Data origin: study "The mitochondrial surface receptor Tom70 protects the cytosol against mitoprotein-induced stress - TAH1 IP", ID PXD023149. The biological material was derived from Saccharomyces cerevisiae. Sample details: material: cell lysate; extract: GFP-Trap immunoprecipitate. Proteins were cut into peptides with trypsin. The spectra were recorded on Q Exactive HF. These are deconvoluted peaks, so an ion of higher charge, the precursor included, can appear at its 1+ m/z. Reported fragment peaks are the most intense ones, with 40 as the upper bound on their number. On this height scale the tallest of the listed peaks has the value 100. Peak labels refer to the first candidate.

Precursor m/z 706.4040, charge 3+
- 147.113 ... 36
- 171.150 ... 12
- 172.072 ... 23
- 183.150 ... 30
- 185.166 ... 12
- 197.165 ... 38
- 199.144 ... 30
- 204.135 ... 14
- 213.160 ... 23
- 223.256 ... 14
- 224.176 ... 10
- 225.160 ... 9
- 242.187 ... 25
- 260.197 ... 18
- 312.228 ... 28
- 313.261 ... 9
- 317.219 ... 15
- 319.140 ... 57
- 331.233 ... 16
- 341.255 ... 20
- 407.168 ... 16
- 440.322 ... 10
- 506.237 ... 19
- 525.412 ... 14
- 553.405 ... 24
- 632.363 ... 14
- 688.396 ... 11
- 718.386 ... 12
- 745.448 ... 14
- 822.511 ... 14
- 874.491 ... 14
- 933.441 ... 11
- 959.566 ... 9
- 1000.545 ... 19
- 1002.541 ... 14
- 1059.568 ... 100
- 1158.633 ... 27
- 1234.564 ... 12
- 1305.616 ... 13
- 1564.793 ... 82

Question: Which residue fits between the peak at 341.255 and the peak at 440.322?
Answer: Here the gap is 99.067, a match for valine (V) with its residue mass of 99.068.

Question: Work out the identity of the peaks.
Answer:
* 147.113 = y1 +K
* 260.197 = y2 +I
* 331.233 = y3 +A
* 632.363 = y6 +TAE
* 745.448 = y7 +I
* 874.491 = y8 +E
* 1002.541 = y9 +Q
* 1059.568 = y10 +G
* 1158.633 = y11 +V
* 1564.793 = y15
* 242.187 = b2 +KI
* 341.255 = b3 +V
* 440.322 = b4 +V
* 553.405 = b5 +L
* 822.511 = b8 +PGD
* 959.566 = b9 +H
* 224.176 = b2-H2O
* 225.160 = b2-NH3
* 317.219 = b6-NH3++
* 313.261 = a3
* 525.412 = a5
* 171.150 = VV-CO internal
* 185.166 = IV-CO internal
* 199.144 = VV internal
* 213.160 = IV internal
* 312.228 = IVV internal
* 407.168 = PGDH internal
* 506.237 = PGDHV internal

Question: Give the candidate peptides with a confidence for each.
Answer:
1. KIVVLPGDHVGQEITAEAIK, probability 99%

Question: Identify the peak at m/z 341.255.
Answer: The peak at m/z 341.255 comes from b3, that is, the first 3 residues (KIV), charge 1+.

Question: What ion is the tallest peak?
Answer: The identity of the m/z 1059.568 peak is y10: the last 10 residues (GQEITAEAIK), charge 1+.

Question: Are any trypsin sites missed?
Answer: The missed-cleavage count is 1, with no cut after K1.

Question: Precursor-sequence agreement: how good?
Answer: With a calculated m/z of 706.4037, the error comes to +0.5 ppm.